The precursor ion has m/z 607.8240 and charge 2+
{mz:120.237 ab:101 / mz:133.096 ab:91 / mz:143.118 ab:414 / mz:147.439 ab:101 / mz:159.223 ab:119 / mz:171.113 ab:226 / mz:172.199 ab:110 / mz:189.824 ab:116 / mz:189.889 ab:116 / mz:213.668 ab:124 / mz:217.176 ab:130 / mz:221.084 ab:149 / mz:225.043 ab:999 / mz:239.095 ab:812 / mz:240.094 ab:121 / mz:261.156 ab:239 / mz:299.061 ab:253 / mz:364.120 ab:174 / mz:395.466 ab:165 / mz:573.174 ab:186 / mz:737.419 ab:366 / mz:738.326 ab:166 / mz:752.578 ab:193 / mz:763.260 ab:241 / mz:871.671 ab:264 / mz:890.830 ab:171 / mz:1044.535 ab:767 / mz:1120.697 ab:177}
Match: AVSGYVLTYNK
Confidence: 0.90
Competing matches: none found
Theoretical neutral mass: 1213.6343 Da; Precursor error: -0.7 ppm; Bonds covered: 3 of 10; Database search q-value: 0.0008; Stretches of unproven order: A1-V2, S3-Y5, V6-Y9, N10-K11
Labelled peaks:
y2	261.156
y6	737.419
y9	1044.535
b2	171.113
a2	143.118

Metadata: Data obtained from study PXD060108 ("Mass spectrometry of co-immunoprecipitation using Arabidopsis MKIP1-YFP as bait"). In terms of species, the sample is from Arabidopsis thaliana. Conditions of this sample: strain: Col-0; extract: anti-YFP co-immunoprecipitate. The enzyme used for digestion was trypsin. Mass spectrometer used: Q Exactive. Multiply charged fragments may be listed at their singly charged m/z, since the data were charge-deconvoluted.